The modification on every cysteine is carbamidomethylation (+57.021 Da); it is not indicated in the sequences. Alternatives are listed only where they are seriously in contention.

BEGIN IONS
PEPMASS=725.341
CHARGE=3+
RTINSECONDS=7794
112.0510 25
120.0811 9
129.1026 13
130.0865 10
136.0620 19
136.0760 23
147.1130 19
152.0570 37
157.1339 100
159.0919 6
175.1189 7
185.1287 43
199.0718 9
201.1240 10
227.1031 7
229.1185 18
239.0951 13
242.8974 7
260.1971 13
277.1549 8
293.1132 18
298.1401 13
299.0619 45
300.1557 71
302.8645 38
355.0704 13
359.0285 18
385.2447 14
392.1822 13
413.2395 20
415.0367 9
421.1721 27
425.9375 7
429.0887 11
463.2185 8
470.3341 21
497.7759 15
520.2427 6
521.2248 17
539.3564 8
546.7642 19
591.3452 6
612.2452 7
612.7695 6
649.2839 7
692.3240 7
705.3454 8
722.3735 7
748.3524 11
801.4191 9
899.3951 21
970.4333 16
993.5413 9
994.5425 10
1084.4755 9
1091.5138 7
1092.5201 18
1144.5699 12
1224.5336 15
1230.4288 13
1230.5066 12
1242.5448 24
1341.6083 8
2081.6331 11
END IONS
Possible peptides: {"AIDIYEQVGTNAM(ox)DS(ph)PLLK": "very high"}
Chemical formula: C91H149N22O35PS | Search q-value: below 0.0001 | Protein's organism: Homo sapiens | Neutral mass: 2173.001 Da
Interpreted peaks: 129.10 -> y(1)-H2O, 130.09 -> y(1)-NH3, 136.08 -> immonium Y, 147.11 -> y(1), 157.13 -> a(2), 185.13 -> b(2), 201.12 -> internal ID-CO, 229.12 -> internal ID, 260.20 -> y(2), 277.15 -> internal IY, 293.11 -> internal YE, 300.16 -> b(3), 385.24 -> a(4), 392.18 -> internal DIY, 413.24 -> b(4), 421.17 -> internal YEQ, 470.33 -> y(4), 520.24 -> internal YEQV, 521.22 -> internal DIYE, 539.36 -> y(5)-H3PO4, 612.77 -> y(11)-H2O 2+, 705.35 -> b(6), 801.42 -> y(7)-H3PO4, 899.40 -> y(7), 970.43 -> y(8), 1084.48 -> y(9), 1144.57 -> y(11)-H3PO4, 1224.53 -> y(11)-H2O, 1242.54 -> y(11), 1341.61 -> y(12)

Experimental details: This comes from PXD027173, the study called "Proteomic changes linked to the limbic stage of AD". Material from Homo sapiens was analysed. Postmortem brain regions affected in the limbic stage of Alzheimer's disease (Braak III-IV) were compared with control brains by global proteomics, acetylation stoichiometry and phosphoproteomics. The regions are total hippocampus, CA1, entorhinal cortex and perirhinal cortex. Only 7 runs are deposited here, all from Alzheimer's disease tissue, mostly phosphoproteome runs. Conditions of this sample: material: brain tissue, entorhinal cortex; clinical group: Alzheimer's disease (Braak stage III-IV); extract: Fe(III)-IMAC phosphopeptide enrichment. Enzyme used for proteolysis: trypsin. Recorded with HCD fragmentation (instrument: Q Exactive HF).